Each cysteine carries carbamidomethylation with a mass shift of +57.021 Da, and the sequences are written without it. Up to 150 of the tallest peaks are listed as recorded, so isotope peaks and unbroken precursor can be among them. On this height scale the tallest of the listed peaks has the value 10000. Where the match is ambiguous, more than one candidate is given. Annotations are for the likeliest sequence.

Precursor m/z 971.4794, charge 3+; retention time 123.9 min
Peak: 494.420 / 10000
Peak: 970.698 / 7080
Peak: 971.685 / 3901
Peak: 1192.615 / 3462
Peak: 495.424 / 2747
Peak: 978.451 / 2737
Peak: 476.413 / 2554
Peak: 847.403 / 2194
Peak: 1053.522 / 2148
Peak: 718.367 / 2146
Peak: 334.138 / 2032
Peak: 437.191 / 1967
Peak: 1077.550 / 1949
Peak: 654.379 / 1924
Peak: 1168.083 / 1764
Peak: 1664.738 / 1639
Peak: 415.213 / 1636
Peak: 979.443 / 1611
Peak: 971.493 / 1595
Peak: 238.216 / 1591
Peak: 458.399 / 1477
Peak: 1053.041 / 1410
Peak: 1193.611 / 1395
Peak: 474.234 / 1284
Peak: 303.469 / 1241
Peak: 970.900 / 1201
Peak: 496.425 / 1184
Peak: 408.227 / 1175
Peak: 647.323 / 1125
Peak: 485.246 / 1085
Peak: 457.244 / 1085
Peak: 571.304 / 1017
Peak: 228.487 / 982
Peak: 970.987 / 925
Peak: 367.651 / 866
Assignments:
| m/z | ion |
|---|---|
| 408.227 | y3 |
| 1053.041 | y17++ |
| 1168.083 | y19++ |
| 334.138 | b3 |
| 1077.550 | b9 |
Rank 1: ADFMLMVLRPTMEELNEIELEFNK
Probability correct: 0.60
Precursor neutral mass: 2911.416 Da

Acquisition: Sample organism: Bacillus atrophaeus ATCC 9372. The digestion used trypsin. Tandem mass spectra were obtained on Q Exactive HF.